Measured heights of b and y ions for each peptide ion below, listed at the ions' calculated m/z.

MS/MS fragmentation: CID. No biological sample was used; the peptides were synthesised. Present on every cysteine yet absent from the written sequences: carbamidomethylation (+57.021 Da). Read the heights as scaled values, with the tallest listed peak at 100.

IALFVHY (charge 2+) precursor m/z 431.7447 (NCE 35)
[
182.081, 8 y1
185.128, 40 b2
298.213, 12 b3
319.140, 9 y2
339.684, 10 y5++
341.208, 6 b6++
375.203, 2 y6++
418.208, 12 y3
445.281, 3 b4
544.349, 2 b5
565.277, 26 y4
678.361, 100 y5
681.408, 11 b6
749.398, 14 y6
]

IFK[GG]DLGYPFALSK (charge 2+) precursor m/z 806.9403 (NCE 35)
[
234.145, 3 y2
261.160, 2 b2
347.229, 8 y3
418.266, 9 y4
503.298, 40 b3
565.334, 3 y5
618.325, 16 b4
662.387, 100 y6
676.864, 91 y11++
731.409, 34 b5
733.888, 1 b12++
750.398, 44 y12++
788.430, 18 b6
825.451, 25 y7
882.472, 72 y8
951.493, 53 b7
995.556, 34 y9
1048.546, 2 b8
1110.583, 69 y10
1195.615, 5 b9
1266.652, 11 b10
1352.721, 8 y11
1379.736, 20 b11
1466.768, 4 b12
]

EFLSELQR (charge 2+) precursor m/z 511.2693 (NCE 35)
[
175.119, 25 y1
277.118, 11 b2
303.178, 36 y2
316.672, 1 y5++
373.214, 32 y6++
390.202, 6 b3
416.262, 55 y3
477.234, 1 b4
545.304, 47 y4
606.277, 2 b5
632.336, 100 y5
719.361, 2 b6
745.420, 25 y6
847.420, 4 b7
]

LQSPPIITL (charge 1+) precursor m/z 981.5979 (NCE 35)
[
523.287, 2 b5
556.370, 4 y5
636.372, 22 b6
653.423, 95 y6
740.455, 58 y7
749.456, 100 b7
850.503, 26 b8
]

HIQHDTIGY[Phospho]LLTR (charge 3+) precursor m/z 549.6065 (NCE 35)
[
175.119, 5 y1
190.108, 1 b3++
195.129, 1 y3++
251.150, 8 b2
258.638, 3 b4++
276.167, 14 y2
316.151, 27 b5++
366.675, 69 b6++
373.186, 3 y5++
379.209, 4 b3
389.251, 10 y3
401.697, 16 y6++
423.217, 25 b7++
451.728, 17 b8++
458.239, 18 y7++
502.335, 18 y4
508.762, 9 y8++
516.268, 22 b4
566.276, 1 y9++
573.242, 33 b9++
629.784, 12 b10++
631.295, 12 b5
634.805, 4 y10++
686.326, 10 b11++
698.835, 5 y11++
732.342, 16 b6
736.850, 8 b12++
745.364, 21 y5
755.377, 15 y12++
802.386, 100 y6
845.426, 7 b7
915.470, 18 y7
1016.518, 9 y8
1131.545, 1 y9
]

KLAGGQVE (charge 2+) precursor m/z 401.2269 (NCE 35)
[
148.060, 44 y1
242.186, 4 b2
247.129, 29 y2
313.223, 17 b3
327.700, 19 b7++
370.245, 7 b4
375.187, 5 y3
427.266, 5 b5
432.209, 3 y4
489.230, 9 y5
555.325, 37 b6
560.267, 9 y6
654.393, 100 b7
]

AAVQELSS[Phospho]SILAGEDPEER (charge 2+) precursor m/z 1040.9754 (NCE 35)
[
304.162, 7 y2
499.251, 2 b5
530.257, 100 y4
612.335, 8 b6
645.284, 86 y5
699.367, 11 b7
774.326, 10 y6
831.348, 98 y7
902.385, 86 y8
920.404, 5 y16++
953.398, 1 b9
969.938, 9 y17++
1005.457, 3 y18++
1015.469, 37 y9
1066.482, 2 b10
1128.553, 6 y10
1179.566, 23 b11
1250.603, 23 b12
1307.624, 4 b13
1382.583, 5 y12
1436.667, 38 b14
1469.616, 12 y13
1551.694, 21 b15
1582.700, 4 y14
1777.789, 1 b17
1906.832, 1 b18
]

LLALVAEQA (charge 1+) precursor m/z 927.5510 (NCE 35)
[
298.213, 2 b3
411.297, 3 b4
418.193, 2 y4
510.365, 18 b5
517.262, 4 y5
581.402, 18 b6
630.346, 5 y6
701.383, 7 y7
710.445, 49 b7
838.503, 100 b8
]

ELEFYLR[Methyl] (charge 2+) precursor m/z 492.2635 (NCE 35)
[
189.135, 21 y1
243.134, 7 b2
302.219, 69 y2
306.679, 1 y4++
371.200, 12 y5++
372.177, 5 b3
427.742, 1 y6++
465.282, 100 y3
519.245, 2 b4
612.350, 44 y4
682.308, 1 b5
741.393, 19 y5
795.392, 2 b6
]

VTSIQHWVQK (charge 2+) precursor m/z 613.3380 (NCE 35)
[
201.123, 8 b2
275.171, 11 y2
288.155, 3 b3
374.240, 15 y3
401.239, 2 b4
413.222, 4 y6++
469.764, 13 y7++
476.256, 1 b8++
513.280, 100 y8++
529.298, 4 b5
540.285, 3 b9++
560.319, 51 y4
563.804, 56 y9++
666.357, 23 b6
697.378, 57 y5
825.437, 44 y6
852.436, 22 b7
938.521, 14 y7
951.505, 39 b8
1025.553, 39 y8
1079.563, 34 b9
1126.600, 2 y9
]

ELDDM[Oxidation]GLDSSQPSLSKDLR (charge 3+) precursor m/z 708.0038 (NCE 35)
[
243.134, 1 b2
288.203, 21 y2
309.682, 2 y5++
366.224, 1 y6++
409.740, 4 y7++
458.267, 34 y8++
473.188, 1 b4
522.296, 5 y9++
565.812, 6 y10++
609.328, 28 y11++
618.357, 2 y5
620.223, 2 b5
666.841, 85 y12++
677.245, 2 b6
723.383, 13 y13++
751.894, 100 y14++
818.473, 2 y7
825.412, 24 y15++
882.925, 12 y16++
915.526, 3 y8
917.904, 16 b17++
940.439, 45 y17++
974.446, 7 b18++
1043.584, 1 y9
1207.478, 2 b11
]

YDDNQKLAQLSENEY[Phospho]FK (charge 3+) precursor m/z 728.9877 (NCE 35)
[
279.098, 12 b2
294.181, 7 y2
382.664, 3 b6++
390.652, 3 y5++
394.124, 12 b3
439.206, 3 b7++
455.173, 8 y6++
474.725, 3 b8++
498.689, 20 y7++
508.167, 6 b4
537.211, 30 y3
538.754, 17 b9++
555.231, 34 y8++
595.296, 52 b10++
619.260, 27 y9++
636.226, 41 b5
638.812, 24 b11++
654.779, 32 y10++
666.253, 22 y4
703.333, 40 b12++
711.321, 80 y11++
760.355, 8 b13++
764.321, 8 b6
775.369, 18 y12++
780.296, 56 y5
824.876, 5 b14++
839.398, 9 y13++
877.405, 16 b7
896.419, 12 y14++
909.339, 22 y6
946.391, 20 b15++
948.442, 19 b8
953.933, 56 y15++
996.371, 100 y7
1011.446, 53 y16++
1019.925, 4 b16++
1076.501, 24 b9
1109.455, 36 y8
1189.585, 5 b10
1308.551, 3 y10
1405.659, 2 b12
]